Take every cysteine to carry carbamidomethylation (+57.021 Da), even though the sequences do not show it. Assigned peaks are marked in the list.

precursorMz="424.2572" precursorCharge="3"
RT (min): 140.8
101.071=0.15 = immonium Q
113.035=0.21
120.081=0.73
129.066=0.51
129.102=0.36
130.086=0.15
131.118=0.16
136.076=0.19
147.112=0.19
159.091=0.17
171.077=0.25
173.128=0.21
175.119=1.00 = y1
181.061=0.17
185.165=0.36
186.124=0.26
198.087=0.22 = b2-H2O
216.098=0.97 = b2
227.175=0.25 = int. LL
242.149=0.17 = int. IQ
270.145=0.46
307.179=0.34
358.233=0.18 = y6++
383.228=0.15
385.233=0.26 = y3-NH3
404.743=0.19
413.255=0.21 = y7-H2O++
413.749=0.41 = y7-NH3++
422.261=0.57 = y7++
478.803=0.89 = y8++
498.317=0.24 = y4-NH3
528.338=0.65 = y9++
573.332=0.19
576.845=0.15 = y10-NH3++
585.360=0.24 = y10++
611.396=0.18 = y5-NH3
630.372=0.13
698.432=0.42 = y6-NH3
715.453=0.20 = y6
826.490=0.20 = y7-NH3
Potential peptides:
  TNVIQSLLARR - 0.99
Modifications: none | Calculated monoisotopic mass: 1269.7517 Da | Mass error: -1.5 ppm | Neutral mass: 1269.750 Da

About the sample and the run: The material is from Homo sapiens. Conditions of this sample: material: peripheral blood mononuclear cells; treatment: untreated control; extract: cytoplasmic proteins; method: LC-MS/MS, Q Exactive. Protease for the digest: trypsin. Fragmentation by HCD.